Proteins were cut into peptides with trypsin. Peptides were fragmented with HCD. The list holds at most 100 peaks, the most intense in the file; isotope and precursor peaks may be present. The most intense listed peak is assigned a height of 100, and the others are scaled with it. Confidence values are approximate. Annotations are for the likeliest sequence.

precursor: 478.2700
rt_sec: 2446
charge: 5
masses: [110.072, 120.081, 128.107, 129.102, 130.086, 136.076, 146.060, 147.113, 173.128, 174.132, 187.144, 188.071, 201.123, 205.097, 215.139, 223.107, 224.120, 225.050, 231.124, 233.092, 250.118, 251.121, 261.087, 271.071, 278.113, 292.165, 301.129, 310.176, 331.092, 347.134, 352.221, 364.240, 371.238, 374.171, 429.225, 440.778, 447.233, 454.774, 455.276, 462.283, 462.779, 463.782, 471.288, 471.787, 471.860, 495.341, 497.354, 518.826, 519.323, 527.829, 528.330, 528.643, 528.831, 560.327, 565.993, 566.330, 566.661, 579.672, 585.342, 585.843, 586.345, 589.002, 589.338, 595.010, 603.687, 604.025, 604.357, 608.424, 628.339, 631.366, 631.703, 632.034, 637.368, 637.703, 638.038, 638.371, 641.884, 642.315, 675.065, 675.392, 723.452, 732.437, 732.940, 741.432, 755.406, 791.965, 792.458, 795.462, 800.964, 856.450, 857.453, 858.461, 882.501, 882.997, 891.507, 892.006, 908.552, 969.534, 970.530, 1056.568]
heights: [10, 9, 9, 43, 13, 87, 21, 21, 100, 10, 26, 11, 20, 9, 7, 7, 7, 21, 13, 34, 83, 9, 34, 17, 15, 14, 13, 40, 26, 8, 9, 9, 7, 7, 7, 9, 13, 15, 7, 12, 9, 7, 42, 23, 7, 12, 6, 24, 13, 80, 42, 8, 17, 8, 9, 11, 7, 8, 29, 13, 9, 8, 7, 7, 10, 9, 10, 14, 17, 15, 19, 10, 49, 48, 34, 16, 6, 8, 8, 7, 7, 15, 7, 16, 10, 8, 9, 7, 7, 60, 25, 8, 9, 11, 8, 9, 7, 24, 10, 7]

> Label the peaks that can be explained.
immonium H 110.072, y1-H2O 129.102, y1-NH3 130.086, immonium Y 136.076, y1 147.113, y3++ 224.120, a2 250.118, a2 isotope 251.121, b2-NH3 261.087, b2 278.113, y2-H2O 292.165, y2 310.176, b3-H2O 347.134, y8+++ 352.221, internal TIR 371.238, y3-H2O 429.225, y3 447.233, y7++ 471.288, y7++ isotope 471.787, internal PRIK 495.341, y8++ 527.829, y8++ isotope 528.330, y8++ 2nd isotope 528.831, y13+++ 565.993, y13+++ isotope 566.330, y13+++ 2nd isotope 566.661, y9++ 585.342, y9++ isotope 585.843, y9++ 2nd isotope 586.345, y14+++ 603.687, y14+++ isotope 604.025, y14+++ 2nd isotope 604.357, y15+++ 637.368, y15+++ isotope 637.703, y15+++ 2nd isotope 638.038, y15+++ 3rd isotope 638.371, y10++ 641.884, y16+++ 675.065, internal PRIKHY 795.462

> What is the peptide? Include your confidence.
NYSITIRQEIDIPRIKHYK
Est. probability: 99%

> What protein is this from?
Signal-transducing adaptor protein 1 (STAP1, Q9ULZ2), residues 210 to 228.

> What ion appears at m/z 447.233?
The ion at m/z 447.233 is y3, corresponding to the last 3 residues (HYK), charge 1+.

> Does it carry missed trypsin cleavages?
3 in total, after R7, R14 and K16.

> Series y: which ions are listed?
y1, y2, y3, y7, y8, y9, y10, y13, y14, y15 and y16.